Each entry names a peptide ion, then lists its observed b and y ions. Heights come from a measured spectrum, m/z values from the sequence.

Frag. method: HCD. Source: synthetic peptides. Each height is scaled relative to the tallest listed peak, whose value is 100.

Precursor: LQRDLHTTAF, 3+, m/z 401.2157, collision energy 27
166.086 100 y1
237.123 4 y2
382.214 31 b6²⁺
432.738 29 b7²⁺
483.262 30 b8²⁺
513.278 18 b4
518.780 28 b9²⁺
626.362 8 b5
763.421 14 b6

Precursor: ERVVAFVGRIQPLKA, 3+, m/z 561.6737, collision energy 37
218.150 21 y2
278.166 1 b5²⁺
286.151 5 b2
351.700 2 b6²⁺
385.219 3 b3
401.235 2 b7²⁺
428.287 4 y4
484.288 5 b4
507.796 16 b9²⁺
555.325 22 b5
564.338 14 b10²⁺
564.848 8 y10²⁺
628.367 100 b11²⁺
676.893 16 b12²⁺
702.393 21 b6
733.436 49 b13²⁺
797.483 4 b14²⁺
801.462 3 b7
882.552 2 y8

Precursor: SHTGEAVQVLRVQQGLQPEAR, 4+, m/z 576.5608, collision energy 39
175.119 49 y1
225.098 70 b2
236.629 14 y4²⁺
246.156 58 y2
326.146 20 b3
375.199 10 y3
383.167 4 b4
455.225 16 b9²⁺
472.251 100 y4
512.210 17 b5
583.247 54 b6
589.817 4 b11²⁺
600.310 28 y5
639.352 3 b12²⁺
641.355 7 y11²⁺
682.315 16 b7
697.897 17 y12²⁺
703.381 7 b13²⁺
713.394 7 y6
739.401 5 y20³⁺
747.431 24 y13²⁺
767.410 3 b14²⁺
770.416 12 y7
795.921 8 b15²⁺
810.374 8 b8
811.460 26 y14²⁺
898.474 3 y8

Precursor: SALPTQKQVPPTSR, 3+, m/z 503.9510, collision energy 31
159.076 15 b2
175.119 5 y1
230.629 3 y4²⁺
262.151 1 y2
272.160 9 b3
279.156 41 y5²⁺
363.199 2 y3
369.213 1 b4
427.740 4 b8²⁺
456.767 1 y8²⁺
460.251 25 y4
477.274 2 b9²⁺
520.796 3 y9²⁺
557.304 100 y5
571.320 4 y10²⁺
598.320 2 b6
619.846 41 y11²⁺
656.373 9 y6
676.388 8 y12²⁺
726.414 3 b7
784.431 8 y7
854.473 16 b8
912.526 4 y8
953.541 6 b9
1040.585 1 y9
1141.632 1 y10

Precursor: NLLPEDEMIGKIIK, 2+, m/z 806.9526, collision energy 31
147.113 10 y1
228.134 54 b2
260.197 4 y2
341.218 46 b3
373.281 3 y3
558.397 8 y5
588.321 3 y10²⁺
636.847 53 y11²⁺
671.481 3 y6
693.389 24 y12²⁺
802.522 3 y7
931.565 4 y8
1046.591 7 y9
1175.634 7 y10
1272.687 100 y11
1385.771 6 y12

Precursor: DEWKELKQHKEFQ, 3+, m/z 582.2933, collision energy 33
147.076 100 y1
245.077 28 b2
294.145 22 y2
344.674 8 y5²⁺
408.704 3 y6²⁺
423.187 1 y3
431.156 8 b3
472.751 5 y7²⁺
529.293 12 y8²⁺
551.282 16 y4
559.251 3 b4
593.814 14 y9²⁺
597.799 5 b9²⁺
657.862 31 y10²⁺
661.846 6 b10²⁺
688.341 22 y5
726.367 6 b11²⁺
750.902 23 y11²⁺
799.902 9 b12²⁺
801.378 6 b6
815.423 1 y12²⁺
816.400 6 y6
929.473 1 b7
944.495 2 y7
1057.579 3 y8
1186.621 3 y9

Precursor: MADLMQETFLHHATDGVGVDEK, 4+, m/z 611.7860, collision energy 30
147.113 63 y1
203.085 25 b2
276.155 72 y2
318.112 73 b3
391.182 21 y3
431.196 55 b4
547.272 100 y5
562.236 16 b5
564.270 27 y11²⁺
632.799 30 y12²⁺
646.341 17 y6
689.341 30 y13²⁺
703.362 45 y7
762.876 49 y14²⁺
813.400 74 y15²⁺
877.921 86 y16²⁺
919.437 24 y9
941.950 70 y17²⁺
990.474 75 y10
1007.470 61 y18²⁺
1127.533 47 y11

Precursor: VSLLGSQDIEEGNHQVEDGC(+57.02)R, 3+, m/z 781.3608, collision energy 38
175.119 36 y1
187.108 30 b2
300.192 11 b3
392.171 100 y3
500.717 8 y8²⁺
507.198 22 y4
586.249 6 y10²⁺
636.241 27 y5
650.770 5 y11²⁺
715.292 7 y12²⁺
735.309 38 y6
771.834 11 y13²⁺
829.347 7 y14²⁺
863.368 29 y7
965.403 8 y17²⁺
1000.427 24 y8
1004.466 5 b19²⁺
1114.469 7 y9
1171.491 23 y10
1300.533 16 y11
1429.576 20 y12

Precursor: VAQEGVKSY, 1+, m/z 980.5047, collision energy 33
171.113 17 b2
299.171 46 b3
397.208 97 y3
428.214 23 b4
485.235 100 b5
553.298 41 y5
584.304 48 b6
682.341 27 y6
712.399 10 b7
799.431 60 b8
810.399 7 y7
881.436 10 y8

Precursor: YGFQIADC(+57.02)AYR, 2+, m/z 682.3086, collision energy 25
175.119 5 y1
221.092 11 b2
338.182 6 y2
342.642 1 y5²⁺
368.160 14 b3
378.161 1 y6²⁺
409.219 4 y3
434.703 1 y7²⁺
496.219 31 b4
498.732 6 y8²⁺
569.250 15 y4
572.266 13 y9²⁺
600.777 1 y10²⁺
609.303 16 b5
680.340 4 b6
684.277 30 y5
755.314 100 y6
795.367 2 b7
868.398 59 y7
955.398 1 b8
996.457 23 y8
1026.435 1 b9
1143.525 3 y9
1189.498 1 b10
1200.547 7 y10

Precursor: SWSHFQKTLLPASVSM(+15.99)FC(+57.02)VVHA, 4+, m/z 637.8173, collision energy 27
227.114 36 y2
274.119 16 b2
293.144 4 y5²⁺
326.182 19 y3
366.679 8 y6²⁺
425.251 19 y4
440.196 5 y7²⁺
483.712 30 y8²⁺
495.261 5 b13³⁺
558.285 16 b9²⁺
585.281 60 y5
606.307 8 b16³⁺
614.827 31 b10²⁺
645.278 5 b5
660.807 8 y12²⁺
698.872 27 b12²⁺
732.350 100 y6
742.388 52 b13²⁺
773.337 16 b6
791.922 18 b14²⁺
835.438 17 b15²⁺
879.385 25 y7
908.956 8 b16²⁺
966.417 30 y8
1228.647 18 b10

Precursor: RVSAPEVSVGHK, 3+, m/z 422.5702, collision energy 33
147.113 11 y1
172.108 1 b3²⁺
256.153 2 b5²⁺
264.150 2 y5²⁺
284.172 12 y2
313.685 1 y6²⁺
341.193 20 y3
343.209 7 b3
414.246 100 b4
426.732 2 y8²⁺
440.262 12 y4
527.294 47 y5
626.362 20 y6
640.341 77 b6
739.410 5 b7
755.405 7 y7
826.442 2 b8

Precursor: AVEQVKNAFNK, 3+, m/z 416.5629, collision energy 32
147.113 100 y1
171.113 93 b2
261.156 97 y2
297.156 5 y5²⁺
300.155 5 b3
361.203 17 y6²⁺
408.224 39 y3
410.737 16 y7²⁺
428.214 3 b4
474.767 12 y8²⁺
479.261 39 y4
539.288 64 y9²⁺
551.288 1 b10²⁺
588.822 22 y10²⁺
593.304 77 y5
721.399 66 y6
769.420 5 b7
820.468 50 y7
948.526 7 y8
1077.569 2 y9